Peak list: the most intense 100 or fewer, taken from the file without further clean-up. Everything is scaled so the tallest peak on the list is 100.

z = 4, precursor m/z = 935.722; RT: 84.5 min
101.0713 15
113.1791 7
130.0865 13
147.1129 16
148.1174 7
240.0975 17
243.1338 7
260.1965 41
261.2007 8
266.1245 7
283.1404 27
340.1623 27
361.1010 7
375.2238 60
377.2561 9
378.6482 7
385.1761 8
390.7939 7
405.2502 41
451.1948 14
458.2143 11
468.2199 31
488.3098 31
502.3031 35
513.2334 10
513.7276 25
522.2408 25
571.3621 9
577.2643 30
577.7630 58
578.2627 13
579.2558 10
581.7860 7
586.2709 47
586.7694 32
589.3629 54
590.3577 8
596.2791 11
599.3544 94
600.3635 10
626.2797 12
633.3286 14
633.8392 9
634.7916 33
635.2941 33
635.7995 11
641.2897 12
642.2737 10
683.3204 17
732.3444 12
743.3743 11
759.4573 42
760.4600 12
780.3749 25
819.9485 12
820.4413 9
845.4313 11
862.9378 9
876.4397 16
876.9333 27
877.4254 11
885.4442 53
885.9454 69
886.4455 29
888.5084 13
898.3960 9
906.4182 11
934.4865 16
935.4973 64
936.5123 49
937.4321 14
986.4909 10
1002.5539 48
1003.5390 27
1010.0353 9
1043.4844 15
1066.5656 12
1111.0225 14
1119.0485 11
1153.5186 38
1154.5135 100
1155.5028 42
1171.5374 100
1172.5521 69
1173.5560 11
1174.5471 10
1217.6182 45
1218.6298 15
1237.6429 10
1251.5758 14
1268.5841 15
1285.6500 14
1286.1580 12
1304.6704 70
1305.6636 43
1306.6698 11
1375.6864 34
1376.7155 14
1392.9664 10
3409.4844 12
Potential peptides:
1) QHHQQQQQQPPPPPIPANGQQASSQNEGLTIDLK (0.99)
Molecular formula: C159H251N51O54; Monoisotopic mass: 3738.8462 Da; Cleavages seen: 20 of 33; Organism: Homo sapiens; Neutral mass: 3738.859 Da; Residues the ladder does not order: Q1-H2, H3-Q7, P14-I15, P16-Q20, S24-Q25, G28-L29
Fragment ions: 101.0713: a1, 130.0865: y1-NH3, 147.1129: y1, 260.1965: y2, 261.2007: y2 isotope, 266.1245: b2, 283.1404: int PAN, 340.1623: int PANG, 375.2238: y3, 385.1761: b3-H2O, 405.2502: int PPPI, 458.2143: b7 2+, 468.2199: int PANGQ, 488.3098: y4, 502.3031: int PPPPI, 513.2334: b4-H2O, 513.7276: b8-NH3 2+, 522.2408: b8 2+, 577.2643: b9-H2O 2+, 577.7630: b9-NH3 2+, 578.2627: b9-NH3 2+ isotope, 586.2709: b9 2+, 586.7694: b9 2+ isotope, 589.3629: y5, 596.2791: int PANGQQ, 599.3544: int PPPPPI, 600.3635: int PPPPPI isotope, 626.2797: b10-NH3 2+, 634.7916: b10 2+, 635.2941: b10 2+ isotope, 635.7995: b10 2+ 2nd isotope, 641.2897: b5-H2O, 642.2737: b5-NH3, 683.3204: b11 2+, 743.3743: y14-H2O 2+, 759.4573: y7, 760.4600: y7 isotope, 780.3749: b13 2+, 876.4397: b15-H2O 2+, 876.9333: b15-NH3 2+, 885.4442: b15 2+, 885.9454: b15 2+ isotope, 886.4455: b15 2+ 2nd isotope, 888.5084: y8, 898.3960: b7-NH3, 1002.5539: y9, 1043.4844: b8, 1119.0485: b20 2+, 1153.5186: b9-H2O, 1154.5135: b9-NH3, 1171.5374: b9, 1217.6182: y11, 1218.6298: y11 isotope, 1251.5758: b10-NH3, 1268.5841: b10, 1304.6704: y12, 1305.6636: y12 isotope, 1306.6698: y12 2nd isotope, 1375.6864: y13

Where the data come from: The specimen is from Homo sapiens. Sample details: material: cultured cells; method: SILAC triplex (light, medium, heavy), Q Exactive HCD DDA; mixed cell types: embryonic stem cells, embryonic stem cell-derived MSC, bone marrow-derived MSC; extract: nuclear protein fraction; fraction: 5. Method used for fragmentation: HCD.